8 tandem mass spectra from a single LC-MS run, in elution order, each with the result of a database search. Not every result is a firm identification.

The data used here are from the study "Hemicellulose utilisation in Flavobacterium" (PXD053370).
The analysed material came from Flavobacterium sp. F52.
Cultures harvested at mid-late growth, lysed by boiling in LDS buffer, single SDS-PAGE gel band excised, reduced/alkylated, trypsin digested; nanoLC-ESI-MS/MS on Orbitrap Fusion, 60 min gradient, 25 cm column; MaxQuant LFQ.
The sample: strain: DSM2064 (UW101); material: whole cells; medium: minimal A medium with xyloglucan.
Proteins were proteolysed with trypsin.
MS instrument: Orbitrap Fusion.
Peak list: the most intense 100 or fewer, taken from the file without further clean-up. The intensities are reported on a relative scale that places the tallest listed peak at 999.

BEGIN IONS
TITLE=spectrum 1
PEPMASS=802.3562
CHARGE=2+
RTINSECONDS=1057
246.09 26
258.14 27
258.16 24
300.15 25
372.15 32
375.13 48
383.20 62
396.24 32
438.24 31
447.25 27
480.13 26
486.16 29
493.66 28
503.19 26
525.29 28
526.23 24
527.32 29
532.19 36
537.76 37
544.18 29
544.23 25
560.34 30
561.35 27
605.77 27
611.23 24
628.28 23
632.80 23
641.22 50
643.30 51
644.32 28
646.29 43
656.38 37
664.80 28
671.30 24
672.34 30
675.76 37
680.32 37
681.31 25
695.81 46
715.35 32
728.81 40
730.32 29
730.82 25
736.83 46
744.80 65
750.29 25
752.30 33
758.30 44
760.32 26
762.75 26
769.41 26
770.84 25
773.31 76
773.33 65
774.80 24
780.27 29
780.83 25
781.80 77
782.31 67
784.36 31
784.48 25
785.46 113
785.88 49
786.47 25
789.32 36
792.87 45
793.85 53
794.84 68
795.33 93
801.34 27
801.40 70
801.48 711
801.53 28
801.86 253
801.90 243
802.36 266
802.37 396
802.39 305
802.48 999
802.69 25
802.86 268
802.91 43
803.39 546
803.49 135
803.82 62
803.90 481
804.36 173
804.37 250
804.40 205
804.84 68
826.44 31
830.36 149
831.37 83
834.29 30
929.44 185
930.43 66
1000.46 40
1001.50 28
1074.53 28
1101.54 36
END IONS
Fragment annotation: y3 438.24 | y5 715.35 | y6 830.36 | y7 929.44 | y8 1000.46 | y9 1101.54 | y12^2 736.83 | b2 246.09 | b3 375.13 | b4 503.19 | y2-17 258.14 | y11-17^2 671.30 | b4-17 486.16 | prec-17^2 793.85 | prec^2 802.36 | y6 M+1 831.37
Interpretation: MNEQTAVN(deam)NYYQK
Est. probability: 95%
Next best: MNEQTAVNN(deam)YYQK (prob. 5%)
Explained intensity: 12%

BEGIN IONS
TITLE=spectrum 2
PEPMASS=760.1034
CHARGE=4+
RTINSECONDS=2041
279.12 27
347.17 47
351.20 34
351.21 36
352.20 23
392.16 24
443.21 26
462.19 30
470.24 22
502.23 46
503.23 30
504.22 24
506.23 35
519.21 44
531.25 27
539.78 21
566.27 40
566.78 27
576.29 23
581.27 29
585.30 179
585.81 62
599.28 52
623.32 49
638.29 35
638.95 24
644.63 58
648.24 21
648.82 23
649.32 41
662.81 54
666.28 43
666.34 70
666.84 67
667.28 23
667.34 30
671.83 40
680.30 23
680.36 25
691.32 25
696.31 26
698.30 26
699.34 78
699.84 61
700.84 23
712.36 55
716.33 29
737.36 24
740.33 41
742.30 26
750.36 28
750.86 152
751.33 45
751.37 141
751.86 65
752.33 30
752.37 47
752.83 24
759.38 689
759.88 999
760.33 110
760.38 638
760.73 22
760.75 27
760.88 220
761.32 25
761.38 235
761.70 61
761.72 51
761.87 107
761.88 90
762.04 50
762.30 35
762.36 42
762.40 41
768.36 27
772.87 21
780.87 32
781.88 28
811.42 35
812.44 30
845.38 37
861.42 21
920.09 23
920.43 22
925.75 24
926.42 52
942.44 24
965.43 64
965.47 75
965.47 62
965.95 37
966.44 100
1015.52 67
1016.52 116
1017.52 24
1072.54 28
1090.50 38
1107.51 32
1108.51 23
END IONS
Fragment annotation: y4 470.24 | y5 599.28 | y6 712.36 | y7 811.42 | y9 1015.52 | y10 1072.54 | y11^2 585.30 | y15^2 780.87 | y19^2 965.95 | y27^3 925.75 | b6 699.34 | b10 1107.51 | y5-18 581.27 | y11-18^2 576.29 | b7-18 768.36 | b9-18 942.44 | b13-17^2 680.30 | int. YGGN 392.16 | y11^2 M+1 585.81 | b10 M+1 1108.51
Interpretation: YVN(deam)AIHSSSFPDGTYGGNPGGFVIEGEHK
Est. probability: 65%
Next best: none close

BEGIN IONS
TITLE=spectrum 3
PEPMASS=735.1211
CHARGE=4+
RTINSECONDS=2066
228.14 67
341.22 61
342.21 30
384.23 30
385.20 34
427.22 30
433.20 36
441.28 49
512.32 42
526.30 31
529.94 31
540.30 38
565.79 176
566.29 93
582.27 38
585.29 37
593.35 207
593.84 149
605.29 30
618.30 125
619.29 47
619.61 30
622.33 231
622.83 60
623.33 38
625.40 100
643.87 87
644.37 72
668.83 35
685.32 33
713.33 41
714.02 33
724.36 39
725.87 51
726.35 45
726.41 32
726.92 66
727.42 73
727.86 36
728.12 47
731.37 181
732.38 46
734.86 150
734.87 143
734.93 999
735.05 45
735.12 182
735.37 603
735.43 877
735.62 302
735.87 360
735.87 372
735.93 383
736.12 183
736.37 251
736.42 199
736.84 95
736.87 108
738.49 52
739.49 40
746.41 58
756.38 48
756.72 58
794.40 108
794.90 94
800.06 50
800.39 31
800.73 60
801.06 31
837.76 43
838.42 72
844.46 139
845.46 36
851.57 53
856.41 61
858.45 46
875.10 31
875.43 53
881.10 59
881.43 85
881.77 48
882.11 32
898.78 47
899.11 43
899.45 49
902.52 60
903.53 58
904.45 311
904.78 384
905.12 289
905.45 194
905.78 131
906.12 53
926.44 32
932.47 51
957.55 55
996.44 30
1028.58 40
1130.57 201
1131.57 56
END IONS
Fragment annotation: no ion series assigned
Interpretation: unassigned

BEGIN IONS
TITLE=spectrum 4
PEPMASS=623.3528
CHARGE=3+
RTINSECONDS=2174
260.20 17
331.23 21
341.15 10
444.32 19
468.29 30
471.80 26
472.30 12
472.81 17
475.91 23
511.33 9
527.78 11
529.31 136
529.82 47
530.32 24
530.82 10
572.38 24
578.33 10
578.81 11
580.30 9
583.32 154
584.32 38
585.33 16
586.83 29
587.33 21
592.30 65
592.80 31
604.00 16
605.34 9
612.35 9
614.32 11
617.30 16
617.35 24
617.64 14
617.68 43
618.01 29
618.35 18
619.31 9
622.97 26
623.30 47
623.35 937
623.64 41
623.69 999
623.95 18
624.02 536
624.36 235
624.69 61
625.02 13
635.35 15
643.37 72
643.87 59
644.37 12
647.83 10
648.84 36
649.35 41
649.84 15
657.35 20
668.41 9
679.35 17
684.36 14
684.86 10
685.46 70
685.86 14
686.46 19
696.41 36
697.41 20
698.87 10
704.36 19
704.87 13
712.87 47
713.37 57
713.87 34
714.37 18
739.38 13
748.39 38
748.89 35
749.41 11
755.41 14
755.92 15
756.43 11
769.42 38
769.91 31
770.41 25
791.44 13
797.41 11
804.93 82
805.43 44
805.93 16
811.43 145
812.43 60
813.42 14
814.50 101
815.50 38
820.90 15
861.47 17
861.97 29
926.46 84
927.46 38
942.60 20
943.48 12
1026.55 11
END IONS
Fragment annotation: y2 260.20 | y3 331.23 | y4 444.32 | y5 572.38 | y6 685.46 | y7 814.50 | y8 942.60 | y8^2 471.80 | y9^2 529.31 | y10^2 586.83 | y11^2 643.37 | b4 468.29 | b5 583.32 | b6 696.41 | b7 811.43 | b8 926.46 | b9^2 527.78 | b10^2 592.30 | b11^2 648.84 | b12^2 712.87 | b13^2 769.42 | b14^2 804.93 | b15^2 861.47 | b12-17^2 704.36 | a6 668.41 | prec-18^3 617.35 | prec-17^3 617.68 | prec^3 623.35 | y8^2 M+1 472.30 | y9^2 M+1 529.82 | y9^2 M+2 530.32 | b5 M+1 584.32 | y10^2 M+1 587.33 | b10^2 M+1 592.80 | prec-17^3 M+1 618.01 | prec-17^3 M+2 618.35 | prec^3 M+1 623.69 | prec^3 M+2 624.02 | prec^3 M+3 624.36 | y11^2 M+1 643.87 | y11^2 M+2 644.37 | b11^2 M+1 649.35 | y6 M+1 686.46 | b6 M+1 697.41 | b12^2 M+1 713.37 | b12^2 M+2 713.87 | b12^2 M+3 714.37 | b13^2 M+1 769.91 | b13^2 M+2 770.41 | b14^2 M+1 805.43 | b14^2 M+2 805.93 | b7 M+1 812.43 | y7 M+1 815.50 | b15^2 M+1 861.97 | b8 M+1 927.46
Interpretation: (+26)-RATIDLDDKELQIAIK
Est. probability: 40%
Next best: none close

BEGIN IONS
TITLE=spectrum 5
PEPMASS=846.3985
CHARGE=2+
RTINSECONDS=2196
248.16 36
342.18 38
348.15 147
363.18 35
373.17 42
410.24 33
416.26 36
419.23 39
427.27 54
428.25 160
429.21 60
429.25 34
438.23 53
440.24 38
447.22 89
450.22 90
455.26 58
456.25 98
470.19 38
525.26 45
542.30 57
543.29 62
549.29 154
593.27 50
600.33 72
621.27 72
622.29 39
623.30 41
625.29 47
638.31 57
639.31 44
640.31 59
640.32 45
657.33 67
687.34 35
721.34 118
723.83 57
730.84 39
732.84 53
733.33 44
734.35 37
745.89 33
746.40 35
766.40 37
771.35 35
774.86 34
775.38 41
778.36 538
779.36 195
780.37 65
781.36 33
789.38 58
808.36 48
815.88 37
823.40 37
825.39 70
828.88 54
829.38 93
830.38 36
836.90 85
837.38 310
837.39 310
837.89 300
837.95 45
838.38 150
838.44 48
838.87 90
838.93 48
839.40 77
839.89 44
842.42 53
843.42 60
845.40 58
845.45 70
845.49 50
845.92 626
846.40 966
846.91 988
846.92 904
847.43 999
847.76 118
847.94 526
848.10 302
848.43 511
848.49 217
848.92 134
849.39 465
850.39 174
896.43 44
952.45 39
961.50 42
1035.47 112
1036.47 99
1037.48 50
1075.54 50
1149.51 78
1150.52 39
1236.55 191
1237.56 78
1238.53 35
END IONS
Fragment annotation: y2 248.16 | y3 363.18 | y4 450.22 | y5 549.29 | y7 721.34 | y8 778.36 | y9 849.39 | y10 1035.47 | y11 1149.51 | y12 1236.55 | b4 342.18 | b5 455.26 | b6 542.30 | b8 842.42 | y14-17^2 723.83 | y15-17^2 780.37 | b5-17 438.23 | b6-17 525.26 | b8-17 825.39 | b9-17 896.43 | b10-18 952.45 | a5 427.27 | prec-18^2 836.90 | prec-17^2 837.39 | int. LNLS 428.25 | int. NLSN 429.21 | int. LNLS M+1 429.25 | y8 M+1 779.36 | prec-17^2 M+1 837.89 | b8 M+1 843.42 | y9 M+1 850.39 | y10 M+1 1036.47 | y10 M+2 1037.48 | y11 M+1 1150.52 | y12 M+1 1237.56
Interpretation: GGLNLSNWAGGDVSDTK selected as M+1
Est. probability: 85%
Next best: none close
Explained intensity: 30%

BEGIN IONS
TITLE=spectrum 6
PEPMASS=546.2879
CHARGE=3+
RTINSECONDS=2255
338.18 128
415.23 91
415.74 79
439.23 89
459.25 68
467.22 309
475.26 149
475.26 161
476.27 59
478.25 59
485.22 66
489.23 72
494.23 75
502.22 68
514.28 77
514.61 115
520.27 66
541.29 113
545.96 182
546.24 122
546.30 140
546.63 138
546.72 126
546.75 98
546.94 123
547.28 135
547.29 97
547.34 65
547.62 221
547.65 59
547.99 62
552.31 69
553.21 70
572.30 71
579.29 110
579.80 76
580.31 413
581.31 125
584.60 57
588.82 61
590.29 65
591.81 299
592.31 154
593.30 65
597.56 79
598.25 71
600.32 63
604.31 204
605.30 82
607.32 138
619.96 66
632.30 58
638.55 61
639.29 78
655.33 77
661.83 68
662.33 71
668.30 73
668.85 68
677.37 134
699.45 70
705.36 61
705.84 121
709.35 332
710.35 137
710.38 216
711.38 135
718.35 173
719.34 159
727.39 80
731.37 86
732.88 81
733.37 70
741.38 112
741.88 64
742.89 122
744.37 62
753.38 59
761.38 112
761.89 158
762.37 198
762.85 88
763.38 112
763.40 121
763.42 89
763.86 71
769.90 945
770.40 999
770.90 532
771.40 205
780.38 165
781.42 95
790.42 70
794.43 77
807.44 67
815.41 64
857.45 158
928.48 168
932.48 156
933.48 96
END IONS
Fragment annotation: y2 338.18 | y3 467.22 | y4 580.31 | y5 709.35 | y6 780.38 | y12^2 732.88 | y13^2 761.38 | y6-18 762.37 | y4 M+1 581.31 | y5 M+1 710.35
Interpretation: LGSHISIFAELEYR selected as M+2
Est. probability: 99%
Next best: none close
Explained intensity: 15%

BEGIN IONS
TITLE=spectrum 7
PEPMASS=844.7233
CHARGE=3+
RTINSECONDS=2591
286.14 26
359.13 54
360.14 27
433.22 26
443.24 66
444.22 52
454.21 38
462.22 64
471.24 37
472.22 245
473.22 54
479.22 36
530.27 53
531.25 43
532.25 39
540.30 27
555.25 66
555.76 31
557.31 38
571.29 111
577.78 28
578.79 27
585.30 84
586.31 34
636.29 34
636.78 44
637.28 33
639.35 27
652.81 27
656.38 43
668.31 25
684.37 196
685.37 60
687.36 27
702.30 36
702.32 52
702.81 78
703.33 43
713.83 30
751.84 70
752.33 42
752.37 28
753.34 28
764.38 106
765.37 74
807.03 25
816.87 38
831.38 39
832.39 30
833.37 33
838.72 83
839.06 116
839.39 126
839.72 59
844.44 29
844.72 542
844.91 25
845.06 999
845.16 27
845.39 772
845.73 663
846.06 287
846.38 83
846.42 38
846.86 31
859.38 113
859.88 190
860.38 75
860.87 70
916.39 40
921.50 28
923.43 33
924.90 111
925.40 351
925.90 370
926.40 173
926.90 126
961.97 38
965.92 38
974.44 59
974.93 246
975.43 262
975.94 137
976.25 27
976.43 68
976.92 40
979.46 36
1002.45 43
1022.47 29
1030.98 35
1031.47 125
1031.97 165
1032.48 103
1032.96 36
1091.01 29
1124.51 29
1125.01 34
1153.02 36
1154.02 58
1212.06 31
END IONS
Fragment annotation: y5 531.25 | y6 668.31 | y7 765.37 | y9 923.43 | y9^2 462.22 | y11^2 555.25 | y12^2 636.78 | y13^2 702.30 | y14^2 751.84 | y16^2 859.88 | y17^2 925.40 | y18^2 974.93 | y19^2 1031.47 | y20^2 1124.51 | y21^2 1153.02 | y22^3 807.03 | b4 471.24 | y17-18^2 916.39 | y18-18^2 965.92 | y19-18^2 1022.47 | b4-17 454.21 | a4 443.24 | prec-18^3 838.72 | prec^3 844.72 | int. TPHP 433.22 | y12^2 M+1 637.28 | y14^2 M+1 752.33 | prec-18^3 M+1 839.06 | prec-18^3 M+2 839.39 | prec-18^3 M+3 839.72 | prec^3 M+1 845.06 | prec^3 M+2 845.39 | prec^3 M+3 845.73 | y16^2 M+1 860.38 | y17^2 M+1 925.90 | y17^2 M+2 926.40 | y17^2 M+3 926.90 | y18^2 M+1 975.43 | y18^2 M+2 975.94 | y18^2 M+3 976.43 | y19^2 M+1 1031.97 | y19^2 M+2 1032.48 | y20^2 M+1 1125.01
Interpretation: INGWLVMSEVMYADGTPHPSN(deam)GR
Est. probability: 75%
Next best: none close

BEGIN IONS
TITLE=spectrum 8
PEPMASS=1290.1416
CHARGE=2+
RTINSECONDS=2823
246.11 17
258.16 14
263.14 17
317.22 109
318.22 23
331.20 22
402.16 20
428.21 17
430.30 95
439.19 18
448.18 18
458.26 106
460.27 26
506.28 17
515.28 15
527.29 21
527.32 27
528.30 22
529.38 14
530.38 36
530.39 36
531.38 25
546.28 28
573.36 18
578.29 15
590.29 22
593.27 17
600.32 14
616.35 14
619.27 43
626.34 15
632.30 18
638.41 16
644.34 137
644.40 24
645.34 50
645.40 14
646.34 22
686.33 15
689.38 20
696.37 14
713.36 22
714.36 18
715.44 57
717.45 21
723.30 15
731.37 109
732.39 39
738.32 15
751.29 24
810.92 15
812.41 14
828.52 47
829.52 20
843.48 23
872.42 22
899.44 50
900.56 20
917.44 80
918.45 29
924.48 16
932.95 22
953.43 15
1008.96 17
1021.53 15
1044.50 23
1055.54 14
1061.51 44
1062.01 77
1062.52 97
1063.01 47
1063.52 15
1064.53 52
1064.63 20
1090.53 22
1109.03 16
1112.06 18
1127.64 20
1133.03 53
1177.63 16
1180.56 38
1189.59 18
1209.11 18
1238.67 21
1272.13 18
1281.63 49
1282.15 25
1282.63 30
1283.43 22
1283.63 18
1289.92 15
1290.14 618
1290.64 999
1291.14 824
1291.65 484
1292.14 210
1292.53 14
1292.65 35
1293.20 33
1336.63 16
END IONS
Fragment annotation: y3 317.22 | y4 430.30 | y6 644.40 | y7 715.44 | y8 828.52 | y12 1127.64 | y20^2 1061.51 | b3 246.11 | b5 458.26 | b6 644.34 | b7 731.37 | b8 917.44 | b9 1064.53 | y13-18 1238.67 | b6-18 626.34 | b7-18 713.36 | b8-18 899.44 | prec-17^2 1281.63 | prec^2 1290.14 | y3 M+1 318.22 | b6 M+1 645.34 | y6 M+1 645.40 | b6 M+2 646.34 | b7-18 M+1 714.36 | y8 M+1 829.52 | b8 M+1 918.45 | y20^2 M+1 1062.01 | y20^2 M+2 1062.52 | y20^2 M+3 1063.01 | prec^2 M+1 1290.64 | prec^2 M+2 1291.14 | prec^2 M+3 1291.65
Interpretation: SSALVWSWFN(deam)GSEGGNALADVILGK
Est. probability: 95%
Next best: none close
Explained intensity: 73%